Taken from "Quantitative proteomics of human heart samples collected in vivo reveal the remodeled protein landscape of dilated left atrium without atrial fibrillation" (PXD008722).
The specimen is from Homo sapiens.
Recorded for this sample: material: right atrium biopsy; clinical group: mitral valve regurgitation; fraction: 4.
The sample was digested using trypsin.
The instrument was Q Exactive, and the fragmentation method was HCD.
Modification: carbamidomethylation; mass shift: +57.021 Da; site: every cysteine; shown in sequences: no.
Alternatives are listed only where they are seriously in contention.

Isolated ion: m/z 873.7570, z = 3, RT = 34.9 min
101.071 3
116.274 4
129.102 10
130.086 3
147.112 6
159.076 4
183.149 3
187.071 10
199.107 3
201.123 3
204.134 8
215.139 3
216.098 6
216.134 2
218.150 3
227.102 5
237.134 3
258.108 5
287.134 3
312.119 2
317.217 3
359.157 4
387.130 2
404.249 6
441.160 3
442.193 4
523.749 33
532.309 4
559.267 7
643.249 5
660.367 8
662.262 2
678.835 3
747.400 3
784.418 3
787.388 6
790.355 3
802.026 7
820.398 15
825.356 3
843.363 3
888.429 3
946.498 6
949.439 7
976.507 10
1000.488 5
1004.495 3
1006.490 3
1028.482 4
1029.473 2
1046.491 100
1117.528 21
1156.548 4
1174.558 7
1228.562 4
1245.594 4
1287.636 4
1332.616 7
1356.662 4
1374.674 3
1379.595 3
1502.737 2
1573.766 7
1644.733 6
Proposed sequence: GEATTDSKPISSLSQAPECGAQSLGK
Confidence in the match: firm, 99%
Could also be: -
Molecular formula: C107H179N31O43S
Theoretical neutral mass: 2618.2494 Da
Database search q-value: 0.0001
Source protein: Alpha-protein kinase 3 (ALPK3, Q96L96)
Precursor neutral mass: 2618.249 Da
Order not fixed by the main ion series: G1-E2, T5-S7, P9-I10, G20-A21
Assignments: 1046.49 y10+ | 523.75 y10++ | 1117.53 y11+ | 820.40 y8+ | 129.10 y1-H2O+ | 187.07 b2+ | 660.37 y7+ | 204.13 y2+ | 949.44 y9+ | 1573.77 b16+ | 1174.56 b12+ | 1332.62 y13+ | 559.27 y11++ | 787.39 b16++ | 216.10 internal SQ | 147.11 y1+ | 404.25 y4+ | 258.11 b3+ | 227.10 internal PE | 643.25 internal PECGAQ | 1000.49 b10+ | 1156.55 b12-H2O+ | 1287.64 b13+ | 1245.59 y12+ | 1028.48 y10-H2O+ | 359.16 b4+ | 159.08 a2+ | 532.31 y5+ | 1228.56 y12-NH3+ | 1356.66 b14-H2O+ | 442.19 b5-H2O+ | 130.09 y1-NH3+ | 790.36 b8+ | 1374.67 b14+ | 287.13 internal SQA | 101.07 immonium Q | 199.11 internal PE-CO | 201.12 internal IS | 678.84 b14-H2O++ | 317.22 y3+ | 216.13 internal SK | 1029.47 y10-NH3+ | 662.26 b7+ | 387.13 internal PEC | 1502.74 b15+